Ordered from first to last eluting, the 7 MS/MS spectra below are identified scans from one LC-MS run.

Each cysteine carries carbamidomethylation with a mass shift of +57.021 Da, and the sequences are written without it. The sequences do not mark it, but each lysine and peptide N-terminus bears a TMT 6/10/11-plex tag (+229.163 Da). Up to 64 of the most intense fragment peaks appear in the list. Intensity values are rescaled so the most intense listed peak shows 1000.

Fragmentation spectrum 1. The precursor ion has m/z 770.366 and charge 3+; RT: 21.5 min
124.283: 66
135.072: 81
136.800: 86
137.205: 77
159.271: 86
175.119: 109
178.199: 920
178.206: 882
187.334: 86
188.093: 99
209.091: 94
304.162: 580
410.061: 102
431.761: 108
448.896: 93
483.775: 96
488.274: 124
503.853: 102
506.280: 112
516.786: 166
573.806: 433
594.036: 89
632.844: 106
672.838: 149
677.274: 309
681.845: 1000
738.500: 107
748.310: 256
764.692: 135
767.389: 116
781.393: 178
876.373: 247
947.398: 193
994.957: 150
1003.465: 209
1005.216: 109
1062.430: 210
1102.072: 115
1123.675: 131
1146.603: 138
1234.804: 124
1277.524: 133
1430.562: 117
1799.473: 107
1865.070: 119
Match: RQLSSSSGNTDAQAEEDER
Probability correct: 99%
Close rivals: n/a
Modifications: only the fixed ones
From protein: CAP-Gly domain-containing linker protein 1 (Clip1, Q922J3)
What each peak is: y1 175.12 | y2 304.16 | b7 2+ 488.27 | b8 2+ 516.79 | b9 2+ 573.81 | b11-H2O 2+ 672.84 | y5 677.27 | b11 2+ 681.85 | y6 748.31 | prec-NH3 3+ 764.69 | b13 2+ 781.39 | y7 876.37 | y8 947.40 | b17-NH3 2+ 994.96 | b17 2+ 1003.47 | y9 1062.43 | b9 1146.60 | y11 1277.52

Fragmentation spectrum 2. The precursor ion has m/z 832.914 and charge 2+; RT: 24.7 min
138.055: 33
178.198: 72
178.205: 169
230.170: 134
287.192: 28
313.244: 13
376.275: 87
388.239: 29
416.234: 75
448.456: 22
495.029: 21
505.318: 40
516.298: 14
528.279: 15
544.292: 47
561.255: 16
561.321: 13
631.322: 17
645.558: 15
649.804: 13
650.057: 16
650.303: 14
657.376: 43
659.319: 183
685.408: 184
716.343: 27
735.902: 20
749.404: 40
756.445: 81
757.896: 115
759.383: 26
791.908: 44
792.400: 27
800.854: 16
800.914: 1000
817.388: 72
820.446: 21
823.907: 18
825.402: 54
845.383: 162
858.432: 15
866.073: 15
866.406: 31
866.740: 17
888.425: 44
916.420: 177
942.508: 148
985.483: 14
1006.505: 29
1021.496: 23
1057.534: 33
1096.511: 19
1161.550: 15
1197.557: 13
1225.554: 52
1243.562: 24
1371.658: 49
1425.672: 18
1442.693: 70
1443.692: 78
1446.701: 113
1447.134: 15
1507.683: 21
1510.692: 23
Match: GEQDGEAPM[Oxidation]EK
Probability correct: 99%
Close rivals: n/a
Modifications: oxidation on M9
From protein: Microtubule-associated tumor suppressor 1 homolog (Mtus1, Q5HZI1)
What each peak is: intact tag 230.17 | b1 287.19 | y1 376.28 | a2 388.24 | b2 416.23 | y2 505.32 | a3 516.30 | b3 544.29 | a4 631.32 | b4 659.32 | y4-CH4SO 685.41 | b5 716.34 | y4 749.40 | y5-CH4SO 756.45 | prec-CH4SO 2+ 800.91 | a6 817.39 | y5 820.45 | prec-H2O 2+ 823.91 | b6 845.38 | a7 888.43 | b7 916.42 | y7-CH4SO 942.51 | y7 1006.51 | y8-CH4SO 1057.53 | b9-CH4SO 1096.51 | b10-CH4SO 1225.55

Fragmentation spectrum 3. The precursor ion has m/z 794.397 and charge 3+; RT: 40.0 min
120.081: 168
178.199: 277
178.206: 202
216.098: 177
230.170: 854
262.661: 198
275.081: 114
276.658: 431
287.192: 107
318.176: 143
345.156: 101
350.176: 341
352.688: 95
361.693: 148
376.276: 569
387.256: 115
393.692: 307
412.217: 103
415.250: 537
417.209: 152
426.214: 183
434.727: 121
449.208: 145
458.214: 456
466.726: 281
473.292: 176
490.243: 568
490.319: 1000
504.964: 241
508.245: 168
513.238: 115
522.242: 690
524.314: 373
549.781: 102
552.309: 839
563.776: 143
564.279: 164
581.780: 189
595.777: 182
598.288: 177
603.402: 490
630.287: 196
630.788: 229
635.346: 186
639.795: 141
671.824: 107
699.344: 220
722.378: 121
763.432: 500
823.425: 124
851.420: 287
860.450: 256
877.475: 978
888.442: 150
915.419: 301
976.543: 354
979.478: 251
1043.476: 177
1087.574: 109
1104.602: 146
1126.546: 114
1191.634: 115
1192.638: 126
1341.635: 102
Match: GQHM[Oxidation]SEQFSQVNCLNK
Probability correct: 99%
Close rivals: n/a
Modifications: oxidation on M4
From protein: Glutathione S-transferase theta-2 (Gstt2, Q61133)
What each peak is: immonium F 120.08 | internal-SQ 216.10 | intact tag 230.17 | internal-NC 275.08 | b3 2+ 276.66 | b1 287.19 | b4 2+ 350.18 | y1 376.28 | a2 387.26 | b5 2+ 393.69 | b2 415.25 | b6-H2O 2+ 449.21 | b6 2+ 458.21 | y2-NH3 473.29 | y2 490.32 | b7-H2O 2+ 513.24 | b7 2+ 522.24 | a3 524.31 | b3 552.31 | b8 2+ 595.78 | y3 603.40 | b9-H2O 2+ 630.29 | b9-H2O 2+ 13C 630.79 | b4-CH4SO 635.35 | b4 699.34 | b5-CH4SO 722.38 | y4 763.43 | b6-CH4SO 851.42 | y5-NH3 860.45 | y5 877.48 | b6 915.42 | y6 976.54 | b7-CH4SO 979.48 | b7 1043.48 | y7-NH3 1087.57 | y7 1104.60 | b8-CH4SO 1126.55 | y8 1191.63 | y8 13C 1192.64 | b10-CH4SO 1341.64

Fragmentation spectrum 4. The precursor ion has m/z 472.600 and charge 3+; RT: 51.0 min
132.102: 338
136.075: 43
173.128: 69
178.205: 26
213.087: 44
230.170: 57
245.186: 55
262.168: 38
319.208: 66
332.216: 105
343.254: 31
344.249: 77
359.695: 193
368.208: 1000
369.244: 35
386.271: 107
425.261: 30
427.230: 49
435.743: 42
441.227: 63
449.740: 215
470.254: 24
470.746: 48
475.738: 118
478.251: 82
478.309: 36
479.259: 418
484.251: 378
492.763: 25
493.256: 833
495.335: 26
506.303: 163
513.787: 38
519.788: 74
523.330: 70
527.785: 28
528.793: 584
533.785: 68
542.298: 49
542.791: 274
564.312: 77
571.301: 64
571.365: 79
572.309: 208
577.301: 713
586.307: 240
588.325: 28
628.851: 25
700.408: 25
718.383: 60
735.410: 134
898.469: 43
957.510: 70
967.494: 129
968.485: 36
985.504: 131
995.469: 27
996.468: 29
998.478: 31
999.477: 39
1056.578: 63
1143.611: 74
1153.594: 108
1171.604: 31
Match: ILDEQYHIR
Probability correct: 90%
Close rivals: n/a
Modifications: only the fixed ones
From protein: Apolipoprotein B-100 (Apob, E9Q414)
What each peak is: immonium Y 136.08 | intact tag 230.17 | b1 343.25 | y3 425.26 | y4-NH3 571.30 | b3 571.37 | y4 588.33 | b4 700.41

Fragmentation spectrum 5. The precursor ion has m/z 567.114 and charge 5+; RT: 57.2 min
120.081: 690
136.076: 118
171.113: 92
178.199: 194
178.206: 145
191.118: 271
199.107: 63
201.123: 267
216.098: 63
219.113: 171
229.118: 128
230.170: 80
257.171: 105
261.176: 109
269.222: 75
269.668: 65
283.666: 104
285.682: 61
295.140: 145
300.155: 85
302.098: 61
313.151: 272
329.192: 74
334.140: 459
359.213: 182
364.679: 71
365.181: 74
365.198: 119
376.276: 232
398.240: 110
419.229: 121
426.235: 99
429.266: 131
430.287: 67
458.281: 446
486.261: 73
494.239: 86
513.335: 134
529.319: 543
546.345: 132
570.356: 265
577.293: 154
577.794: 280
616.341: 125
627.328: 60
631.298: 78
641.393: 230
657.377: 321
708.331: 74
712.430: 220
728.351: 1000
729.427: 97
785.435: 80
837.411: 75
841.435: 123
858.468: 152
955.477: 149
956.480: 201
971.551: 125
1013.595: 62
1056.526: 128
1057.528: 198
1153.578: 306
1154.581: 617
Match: EVAQQAVDADVHAVGVSTLAAGHK
Probability correct: 90%
Close rivals: n/a
Modifications: only the fixed ones
From protein: Methylmalonyl-CoA mutase, mitochondrial (Mmut, P16332)
What each peak is: intact tag 230.17 | y2 2+ 257.17 | y3 2+ 285.68 | internal-DAD 302.10 | b1 359.21 | y1 376.28 | a2 430.29 | b2 458.28 | y2 513.34 | b3 529.32 | y3 570.36 | y4 641.39 | b4 657.38 | y5 712.43 | b5 785.44 | y8 1013.60

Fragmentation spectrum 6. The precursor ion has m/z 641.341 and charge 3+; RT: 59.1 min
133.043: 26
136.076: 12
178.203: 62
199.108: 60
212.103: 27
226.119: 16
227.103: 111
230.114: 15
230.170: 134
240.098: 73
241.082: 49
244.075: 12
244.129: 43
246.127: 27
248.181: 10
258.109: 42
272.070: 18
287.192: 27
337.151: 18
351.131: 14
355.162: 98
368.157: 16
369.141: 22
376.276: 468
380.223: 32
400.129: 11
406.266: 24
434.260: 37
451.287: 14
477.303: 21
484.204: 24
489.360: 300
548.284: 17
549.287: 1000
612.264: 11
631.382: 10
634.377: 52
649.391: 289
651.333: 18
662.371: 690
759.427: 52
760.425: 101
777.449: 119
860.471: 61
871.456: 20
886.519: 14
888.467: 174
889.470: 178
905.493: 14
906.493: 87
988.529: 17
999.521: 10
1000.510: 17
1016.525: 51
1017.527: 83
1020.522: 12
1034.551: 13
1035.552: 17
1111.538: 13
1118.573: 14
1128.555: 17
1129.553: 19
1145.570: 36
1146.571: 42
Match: GFDLPEQEQCLK
Probability correct: 99%
Close rivals: n/a
Modifications: only the fixed ones
From protein: Interferon gamma inducible protein 47 (Ifi47, Q99M59)
What each peak is: immonium C(cam) 133.04 | internal-PE-CO 199.11 | internal-PE 227.10 | internal-EQ-CO 230.11 | intact tag 230.17 | internal-EQ-H2O 240.10 | internal-EQ 258.11 | b1 287.19 | internal-PEQ-H2O 337.15 | internal-PEQ 355.16 | y1 376.28 | a2 406.27 | b2 434.26 | internal-PEQE 484.20 | y2 489.36 | b3 549.29 | internal-PEQEQ 612.26 | y3-H2O 631.38 | a4 634.38 | y3 649.39 | b4 662.37 | b5 759.43 | y4-NH3 760.43 | y4 777.45 | a6 860.47 | b6 888.47 | y5-NH3 889.47 | y5 906.49 | a7 988.53 | b7 1016.53 | y6-NH3 1017.53 | y6 1034.55 | b8 1145.57 | y7-NH3 1146.57

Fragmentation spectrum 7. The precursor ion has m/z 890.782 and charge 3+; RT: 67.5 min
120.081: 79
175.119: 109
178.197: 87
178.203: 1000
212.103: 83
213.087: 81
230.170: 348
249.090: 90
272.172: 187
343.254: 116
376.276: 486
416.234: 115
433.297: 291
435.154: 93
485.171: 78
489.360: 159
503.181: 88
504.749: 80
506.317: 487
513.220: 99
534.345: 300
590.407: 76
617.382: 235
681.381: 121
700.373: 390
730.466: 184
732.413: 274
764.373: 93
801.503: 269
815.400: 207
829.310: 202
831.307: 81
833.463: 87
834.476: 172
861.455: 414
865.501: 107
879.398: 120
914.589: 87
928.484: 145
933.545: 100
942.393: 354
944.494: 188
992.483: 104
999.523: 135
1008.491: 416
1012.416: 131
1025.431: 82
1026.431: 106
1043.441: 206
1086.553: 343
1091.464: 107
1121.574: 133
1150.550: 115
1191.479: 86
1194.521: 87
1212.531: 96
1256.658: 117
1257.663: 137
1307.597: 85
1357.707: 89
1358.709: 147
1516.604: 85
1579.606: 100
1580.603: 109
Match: IYPEEM[Oxidation]IQTGISAIDGM[Oxidation]NSIAR
Probability correct: 99%
Close rivals: n/a
Modifications: oxidation on M6 and oxidation on M17
From protein: V-type proton ATPase subunit B, brain isoform (Atp6v1b2, P62814)
What each peak is: y1 175.12 | intact tag 230.17 | b1 343.25 | internal-PEEM[Oxidation] 503.18 | b2 506.32 | y7-CH4SO 700.37 | b4 732.41 | y7 764.37 | y8-CH4SO 815.40 | a5 833.46 | b5 861.46 | y8 879.40 | y9-CH4SO 928.48 | b6-CH4SO 944.49 | y9 992.48 | y10-CH4SO 999.52 | b6 1008.49 | y11-CH4SO 1086.55 | b7 1121.57 | y11 1150.55 | y13-CH4SO 1256.66 | y13-CH4SO 13C 1257.66 | y14-CH4SO 1357.71 | y14-CH4SO 13C 1358.71

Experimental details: This one is from Mus musculus. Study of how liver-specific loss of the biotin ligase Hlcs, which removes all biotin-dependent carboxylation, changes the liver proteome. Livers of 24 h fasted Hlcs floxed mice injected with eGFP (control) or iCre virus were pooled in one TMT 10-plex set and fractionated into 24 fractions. The enzyme used for digestion was trypsin. The measurements used Orbitrap Fusion Lumos as the mass spectrometer and HCD for fragmentation.